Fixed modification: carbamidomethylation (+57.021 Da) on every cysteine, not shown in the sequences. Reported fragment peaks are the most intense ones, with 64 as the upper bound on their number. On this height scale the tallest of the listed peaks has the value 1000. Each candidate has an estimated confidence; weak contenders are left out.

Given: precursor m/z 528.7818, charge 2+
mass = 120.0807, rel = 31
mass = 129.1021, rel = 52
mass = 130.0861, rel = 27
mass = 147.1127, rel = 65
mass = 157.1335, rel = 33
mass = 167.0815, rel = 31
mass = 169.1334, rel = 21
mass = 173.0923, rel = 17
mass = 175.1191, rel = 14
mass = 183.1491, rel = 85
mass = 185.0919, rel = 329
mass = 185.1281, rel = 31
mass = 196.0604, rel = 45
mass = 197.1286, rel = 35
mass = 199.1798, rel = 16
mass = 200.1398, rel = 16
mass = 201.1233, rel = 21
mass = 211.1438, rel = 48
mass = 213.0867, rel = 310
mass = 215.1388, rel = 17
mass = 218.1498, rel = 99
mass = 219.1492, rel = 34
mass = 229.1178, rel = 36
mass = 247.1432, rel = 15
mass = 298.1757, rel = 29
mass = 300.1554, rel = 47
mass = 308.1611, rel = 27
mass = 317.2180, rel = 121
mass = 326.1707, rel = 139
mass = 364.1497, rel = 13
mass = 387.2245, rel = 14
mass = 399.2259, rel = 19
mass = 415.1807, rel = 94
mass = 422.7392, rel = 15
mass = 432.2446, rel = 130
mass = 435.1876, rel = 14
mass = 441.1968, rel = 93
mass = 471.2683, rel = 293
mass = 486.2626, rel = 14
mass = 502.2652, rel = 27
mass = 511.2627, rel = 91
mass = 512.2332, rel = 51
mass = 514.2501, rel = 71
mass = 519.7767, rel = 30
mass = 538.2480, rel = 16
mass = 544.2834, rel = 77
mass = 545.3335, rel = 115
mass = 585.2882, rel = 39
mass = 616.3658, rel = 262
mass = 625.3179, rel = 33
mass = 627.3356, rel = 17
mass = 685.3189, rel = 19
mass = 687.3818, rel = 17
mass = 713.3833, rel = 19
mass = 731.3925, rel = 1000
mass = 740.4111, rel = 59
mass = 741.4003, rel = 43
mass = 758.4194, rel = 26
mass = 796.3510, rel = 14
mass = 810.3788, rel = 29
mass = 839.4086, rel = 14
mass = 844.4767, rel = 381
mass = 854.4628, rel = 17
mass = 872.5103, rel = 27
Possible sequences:
#1 DPIDALDVAK [99%]
Modified residues: none
Theoretical neutral mass: 1055.5499 Da
Precursor mass error: -0.8 ppm
Bonds covered: 9 of 9
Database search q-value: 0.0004
Neutral mass: 1055.549 Da
Cleavage: one end was not made by the enzyme
Peak identities: 147.11 -> y1 +K; 218.15 -> y2 +A; 317.22 -> y3 +V; 432.24 -> y4 +D; 545.33 -> y5 +L; 616.37 -> y6 +A; 731.39 -> y7 +D; 844.48 -> y8 +I; 422.74 -> y8^2; 471.27 -> y9^2 +P; 213.09 -> b2 +DP; 326.17 -> b3 +I; 441.20 -> b4 +D; 512.23 -> b5 +A; 625.32 -> b6 +L; 839.41 -> b8 +DV; 129.10 -> y1-18; 130.09 -> y1-17; 200.14 -> y2-18; 201.12 -> y2-17; 713.38 -> y7-18; 308.16 -> b3-18; 185.09 -> a2; 298.18 -> a3; 519.78 -> parent-18^2; 157.13 -> internal-AL-28; 183.15 -> internal-PI-28; 185.13 -> internal-AL; 211.14 -> internal-PI; 229.12 -> internal-ID; 300.16 -> internal-IDA; 399.23 -> internal-ALDV; 415.18 -> internal-DALD; 219.15 -> y2 isotope

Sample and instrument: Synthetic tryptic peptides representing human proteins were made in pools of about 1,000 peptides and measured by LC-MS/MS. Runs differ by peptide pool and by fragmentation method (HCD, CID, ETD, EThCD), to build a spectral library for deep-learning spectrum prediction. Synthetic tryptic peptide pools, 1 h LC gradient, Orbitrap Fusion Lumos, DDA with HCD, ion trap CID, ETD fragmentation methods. Sample conditions: run type: standard; material: synthetic tryptic peptide pool. These are HCD spectra. Origin: chemical peptide synthesis.